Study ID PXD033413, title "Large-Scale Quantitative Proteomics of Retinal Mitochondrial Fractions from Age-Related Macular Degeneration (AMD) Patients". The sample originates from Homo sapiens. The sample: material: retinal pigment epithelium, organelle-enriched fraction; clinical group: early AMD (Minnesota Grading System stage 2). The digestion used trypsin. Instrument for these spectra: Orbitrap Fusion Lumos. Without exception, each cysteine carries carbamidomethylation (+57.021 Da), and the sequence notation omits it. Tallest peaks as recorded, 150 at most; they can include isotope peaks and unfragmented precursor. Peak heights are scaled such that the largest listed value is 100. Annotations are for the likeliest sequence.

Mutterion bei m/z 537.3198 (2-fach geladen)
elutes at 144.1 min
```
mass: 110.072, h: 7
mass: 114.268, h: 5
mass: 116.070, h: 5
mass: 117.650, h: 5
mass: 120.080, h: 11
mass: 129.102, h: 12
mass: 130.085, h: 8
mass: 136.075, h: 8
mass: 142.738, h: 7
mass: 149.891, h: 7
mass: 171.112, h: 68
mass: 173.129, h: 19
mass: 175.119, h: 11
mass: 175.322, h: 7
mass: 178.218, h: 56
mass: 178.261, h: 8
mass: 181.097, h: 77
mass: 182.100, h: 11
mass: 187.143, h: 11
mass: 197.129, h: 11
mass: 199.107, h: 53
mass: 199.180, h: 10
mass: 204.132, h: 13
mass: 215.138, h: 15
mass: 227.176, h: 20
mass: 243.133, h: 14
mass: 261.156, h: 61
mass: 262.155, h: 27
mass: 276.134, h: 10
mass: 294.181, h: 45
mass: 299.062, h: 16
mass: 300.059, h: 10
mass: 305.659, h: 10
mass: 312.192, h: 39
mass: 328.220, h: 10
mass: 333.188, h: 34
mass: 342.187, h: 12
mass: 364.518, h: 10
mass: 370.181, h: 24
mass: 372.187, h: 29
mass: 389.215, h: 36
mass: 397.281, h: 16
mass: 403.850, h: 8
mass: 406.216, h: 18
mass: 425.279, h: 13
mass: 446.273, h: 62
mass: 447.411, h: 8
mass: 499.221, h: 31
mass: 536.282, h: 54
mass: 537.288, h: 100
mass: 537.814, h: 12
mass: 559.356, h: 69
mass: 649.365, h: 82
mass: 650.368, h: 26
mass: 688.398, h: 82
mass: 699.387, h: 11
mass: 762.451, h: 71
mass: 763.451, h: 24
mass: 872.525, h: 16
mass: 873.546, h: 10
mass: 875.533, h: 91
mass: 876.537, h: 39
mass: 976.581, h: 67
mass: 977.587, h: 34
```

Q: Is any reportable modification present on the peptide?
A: No, none.

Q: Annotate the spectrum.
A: 120.08 (imm F); 129.10 (y1-H2O); 130.09 (y1-NH3); 171.11 (a2); 181.10 (b2-H2O); 182.10 (b2-H2O M+1); 187.14 (internal-TL-CO); 197.13 (internal-TL-H2O); 199.11 (b2); 199.18 (internal-LI-CO); 204.13 (y2); 215.14 (internal-TL); 227.18 (internal-LI); 261.16 (y3); 276.13 (internal-FQ); 294.18 (b3-H2O); 312.19 (b3); 328.22 (internal-TLI); 372.19 (y4-NH3); 389.22 (y4); 397.28 (a4); 425.28 (b4); 649.37 (y6); 650.37 (y6 M+1); 762.45 (y7); 763.45 (y7 M+1); 875.53 (y8); 876.54 (y8 M+1); 976.58 (y9); 977.59 (y9 M+1)

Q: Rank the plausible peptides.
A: PTLILFQGGK
Confidence: 99%
Also possible: none found

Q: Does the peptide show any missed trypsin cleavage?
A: Zero missed sites.